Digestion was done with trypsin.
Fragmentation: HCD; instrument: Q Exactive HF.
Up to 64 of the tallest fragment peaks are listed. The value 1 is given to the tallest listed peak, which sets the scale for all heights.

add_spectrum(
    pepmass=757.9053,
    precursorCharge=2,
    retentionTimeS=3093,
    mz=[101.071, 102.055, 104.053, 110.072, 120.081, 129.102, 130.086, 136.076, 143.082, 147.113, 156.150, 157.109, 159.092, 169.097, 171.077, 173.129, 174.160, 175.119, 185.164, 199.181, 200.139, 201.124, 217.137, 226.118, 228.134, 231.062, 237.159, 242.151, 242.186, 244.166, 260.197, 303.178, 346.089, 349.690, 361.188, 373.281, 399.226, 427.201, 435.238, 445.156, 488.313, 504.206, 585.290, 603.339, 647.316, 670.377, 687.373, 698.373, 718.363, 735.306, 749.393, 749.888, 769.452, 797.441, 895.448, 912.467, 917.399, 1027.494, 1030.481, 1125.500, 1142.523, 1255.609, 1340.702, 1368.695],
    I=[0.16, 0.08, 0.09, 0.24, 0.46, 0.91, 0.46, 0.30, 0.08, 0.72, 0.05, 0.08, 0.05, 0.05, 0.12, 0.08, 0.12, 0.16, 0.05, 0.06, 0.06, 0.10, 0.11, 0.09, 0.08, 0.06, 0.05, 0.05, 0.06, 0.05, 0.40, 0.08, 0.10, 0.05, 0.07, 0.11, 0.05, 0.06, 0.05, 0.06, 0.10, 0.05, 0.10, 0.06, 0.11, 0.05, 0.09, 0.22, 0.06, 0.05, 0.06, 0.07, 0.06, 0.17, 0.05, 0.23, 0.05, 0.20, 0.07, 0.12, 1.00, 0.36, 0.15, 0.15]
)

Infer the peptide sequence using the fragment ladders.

The uncharged mass of the precursor at m/z 757.9053 (2+) is 1513.796 Da.

For the y series, read from the C-terminus and start from water plus a proton (19.018):
y1 147.113: +128.095 = K
y2 260.197: +113.084 = L/I
y3 373.281: +113.084 = L/I
y4 488.313: +115.032 = D
y5 603.339: +115.026 = D
y6 718.363: +115.024 = D
Gap between the last y ion and the whole peptide (MH+): 796.44 = a stretch that the mass alone does not identify

Take a proton (1.007) as the start and read the b series from the N-terminus:
b ion 585.290: +584.283 = a stretch that the mass alone does not identify
b ion 698.373: +113.083 = L/I
b ion 797.441: +99.068 = V
b ion 912.467: +115.026 = D
b ion 1027.494: +115.027 = D
b ion 1142.523: +115.029 = D
b ion 1255.609: +113.086 = L/I
b ion 1368.695: +113.086 = L/I
Remainder from the last b ion to MH+ minus water: 128.10 = K

Result: (584.283 Da)LVDDDLLK, incomplete where a mass is shown. L = Leu or Ile.

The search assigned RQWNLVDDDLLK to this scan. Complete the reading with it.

The gap of 584.283 is RQWN, calculated 584.282.
Calculated mass 1513.789 Da; observed 1513.796 Da.

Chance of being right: 0.99
Annotated peaks:
- immonium Q, 101.071
- y1-18, 129.102
- y1-17, 130.086
- y1, 147.113
- immonium W, 159.092
- internal-NL-28, 200.139
- internal-NL, 228.134
- internal-DD, 231.062
- y2-18, 242.186
- y2, 260.197
- internal-DDD, 346.089
- y3, 373.281
- b6^2, 399.226
- internal-VDDD, 445.156
- y4, 488.313
- b4, 585.290
- y5, 603.339
- a5, 670.377
- b5, 698.373
- y6, 718.363
- parent-17^2, 749.393
- a6, 769.452
- b6, 797.441
- b7-17, 895.448
- b7, 912.467
- b8, 1027.494
- b9-17, 1125.500
- b9, 1142.523
- b10, 1255.609
- a11, 1340.702
- b11, 1368.695